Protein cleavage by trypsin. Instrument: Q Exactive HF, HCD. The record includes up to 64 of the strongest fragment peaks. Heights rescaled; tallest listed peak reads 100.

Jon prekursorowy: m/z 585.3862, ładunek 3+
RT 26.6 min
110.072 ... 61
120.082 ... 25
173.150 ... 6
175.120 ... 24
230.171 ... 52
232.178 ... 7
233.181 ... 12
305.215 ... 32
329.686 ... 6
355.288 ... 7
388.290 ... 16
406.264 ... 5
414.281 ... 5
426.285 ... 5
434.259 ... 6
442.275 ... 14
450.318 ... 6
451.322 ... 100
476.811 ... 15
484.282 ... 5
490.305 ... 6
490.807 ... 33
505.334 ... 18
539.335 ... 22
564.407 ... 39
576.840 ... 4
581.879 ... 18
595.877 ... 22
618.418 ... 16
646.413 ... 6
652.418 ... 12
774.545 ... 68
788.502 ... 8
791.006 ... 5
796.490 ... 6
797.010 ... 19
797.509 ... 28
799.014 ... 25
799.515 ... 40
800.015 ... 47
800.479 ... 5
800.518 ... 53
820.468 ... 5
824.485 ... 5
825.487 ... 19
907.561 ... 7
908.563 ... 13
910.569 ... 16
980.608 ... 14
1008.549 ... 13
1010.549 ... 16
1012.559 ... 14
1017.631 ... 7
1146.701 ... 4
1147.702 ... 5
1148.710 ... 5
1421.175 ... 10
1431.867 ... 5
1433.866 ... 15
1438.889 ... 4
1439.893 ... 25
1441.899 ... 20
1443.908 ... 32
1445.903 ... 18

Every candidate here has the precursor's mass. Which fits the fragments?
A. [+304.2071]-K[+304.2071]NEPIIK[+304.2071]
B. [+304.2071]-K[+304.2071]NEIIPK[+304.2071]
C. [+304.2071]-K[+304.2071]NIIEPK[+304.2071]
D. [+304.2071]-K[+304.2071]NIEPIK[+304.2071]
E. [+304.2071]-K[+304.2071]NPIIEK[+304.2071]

A fits best. Totals of matched b and y ions: 10 for A, 7 for B, 4 for C, 6 for D and 4 for E.

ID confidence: firm
Fragment matches:
mz,ion
305.215,cleaved tag
426.285,b2++
451.322,y1
490.807,b3++
539.335,b4++
564.407,y2
595.877,b5++
652.418,b6++
774.545,y4
980.608,b3
1017.631,y6